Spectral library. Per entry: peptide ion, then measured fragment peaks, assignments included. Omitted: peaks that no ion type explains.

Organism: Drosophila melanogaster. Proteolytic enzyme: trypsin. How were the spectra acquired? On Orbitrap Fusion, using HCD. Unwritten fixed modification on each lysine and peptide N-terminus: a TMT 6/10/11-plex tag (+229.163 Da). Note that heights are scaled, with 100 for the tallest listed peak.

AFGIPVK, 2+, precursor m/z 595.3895
120.081 1 imm. F
230.170 38 whole tag
273.212 12 a1
301.207 23 b1
376.276 30 y1
420.281 5 a2
448.276 12 b2
475.344 4 y2
477.303 2 a3
505.297 48 b3
554.387 1 y3-H2O
572.397 100 y3
586.384 2 precursor-H2O++
590.387 28 a4
618.381 49 b4
685.481 5 y4
715.434 2 b5
742.503 10 y5
786.508 2 a6
814.503 5 b6
889.572 12 y6
Estimated confidence: confident

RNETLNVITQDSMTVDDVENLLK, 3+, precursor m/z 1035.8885
173.128 7 int(TV-CO)
201.123 6 int(TV)
230.114 10 int(TQ)
230.170 59 whole tag
244.093 10 int(NE)
330.129 8 int(VDD)
345.140 9 int(NET)
376.275 100 y1
431.177 6 int(TVDD)
479.269 80 b6++
489.359 79 y2
528.803 56 b7++
585.346 29 b8++
602.444 31 y3
626.864 13 b9-H2O++
629.357 9 b3
635.869 14 b9++
699.899 8 b10++
700.400 8 b10++ isotope
713.377 8 b4-NH3
716.487 44 y4
748.903 7 b11-NH3++
757.412 63 b11++
791.923 16 b12-H2O++
792.424 20 b12-H2O++ isotope
800.928 30 b12++
815.494 7 a5
826.461 7 b5-NH3
827.519 8 y5-H2O
843.488 11 b5
845.530 42 y5
866.449 9 b13++
907.968 15 b14-H2O++
908.468 19 b14-H2O++ isotope
916.973 6 b14++
917.474 9 b14++ isotope
940.505 17 b6-NH3
944.598 24 y6
957.532 39 b6
1028.605 42 a7
1039.573 12 b7-NH3
1056.599 34 b7
1059.625 21 y7
1081.533 12 b17++
1082.035 19 b17++ isotope
1141.689 25 a8
1152.658 8 b8-NH3
1169.684 25 b8
1174.651 32 y8
1242.737 6 a9
1270.732 9 b9
1273.720 13 y9
1374.768 12 y10
1513.819 13 b11
Estimated confidence: confident

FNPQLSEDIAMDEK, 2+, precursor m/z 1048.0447
226.118 10 int(PQ)
230.170 100 whole tag
332.108 3 int(SED)
339.202 5 int(PQL)
340.161 4 int(NPQ)
349.243 21 a1
376.275 30 y1
377.238 37 b1
426.234 2 int(PQLS)
445.192 2 int(LSED)
463.286 18 a2
487.307 6 y2-H2O
491.281 62 b2
505.318 54 y2
588.334 6 b3
620.345 15 y3
670.304 7 int(PQLSED)
688.397 13 a4
699.366 3 b4-NH3
716.392 27 b4
751.385 17 y4
801.482 6 a5
822.422 22 y5
829.477 14 b5
916.509 5 b6
935.506 18 y6
1039.533 4 precursor-NH3++
1040.031 6 precursor-NH3++ isotope
1045.552 4 b7
1050.534 9 y7
1143.552 3 b8-NH3
1160.577 21 b8
1179.575 5 y8
1266.607 13 y9
1267.610 13 y9 isotope
1273.661 5 b9
1344.697 5 b10
1379.692 6 y10
1380.695 8 y10 isotope
1590.762 3 b12
1591.767 5 b12 isotope
1604.803 7 y12
1605.805 11 y12 isotope
Estimated confidence: confident

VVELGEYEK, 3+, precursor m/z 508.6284
136.076 62 imm. Y
159.077 2 int(GE-CO)
171.113 1 int(LG)
187.071 10 int(GE)
230.170 26 whole tag
244.158 6 y2-H2O++
265.118 10 int(EY-CO)
275.103 1 int(EY-H2O)
293.113 4 int(EY)
300.155 1 int(ELG)
301.244 11 a1
329.239 25 b1
334.694 2 y3++
359.249 1 y1-NH3
376.276 74 y1
400.312 4 a2
428.307 29 b2
487.308 18 y2-H2O
505.318 80 y2
529.355 12 a3
557.350 100 b3
642.439 6 a4
650.372 1 y3-H2O
652.424 2 b4-H2O
668.382 42 y3
670.434 27 b4
699.461 1 a5
709.445 2 b5-H2O
727.456 50 b5
779.414 3 y4-H2O
797.425 4 y4
828.504 17 a6
836.436 3 y5-H2O
838.487 1 b6-H2O
854.446 6 y5
856.498 39 b6
Estimated confidence: confident